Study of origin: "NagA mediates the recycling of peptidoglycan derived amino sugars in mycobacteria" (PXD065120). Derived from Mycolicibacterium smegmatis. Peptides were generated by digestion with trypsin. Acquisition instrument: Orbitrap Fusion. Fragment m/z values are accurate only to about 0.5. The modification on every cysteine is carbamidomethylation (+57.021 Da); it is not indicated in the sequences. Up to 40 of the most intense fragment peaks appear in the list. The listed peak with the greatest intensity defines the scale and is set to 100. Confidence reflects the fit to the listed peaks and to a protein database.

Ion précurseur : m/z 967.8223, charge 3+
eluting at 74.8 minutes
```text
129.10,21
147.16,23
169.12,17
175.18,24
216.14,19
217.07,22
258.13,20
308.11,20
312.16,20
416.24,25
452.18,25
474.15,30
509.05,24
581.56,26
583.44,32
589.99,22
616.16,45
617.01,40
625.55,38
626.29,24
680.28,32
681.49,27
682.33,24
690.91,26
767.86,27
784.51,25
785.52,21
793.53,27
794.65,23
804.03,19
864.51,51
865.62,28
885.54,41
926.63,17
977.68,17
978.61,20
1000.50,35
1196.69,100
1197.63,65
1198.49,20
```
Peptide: TNPDAAAHQQQSMILVPVDTPGVDIQR (fairly confident)
Chemical formula: C123H201N37O42S | Calculated monoisotopic mass: 2900.4451 Da | Intensity explained: 36% | Bond coverage: 10 of 26
Identified fragments: y1 = 175.18; b2 = 216.14; y3 = 416.24; b12^2 = 625.55; b13^2 = 690.91; y7 = 784.51; b15^2 = 804.03; y8 = 885.54; y9 = 1000.50; y11 = 1196.69; y11+i = 1197.63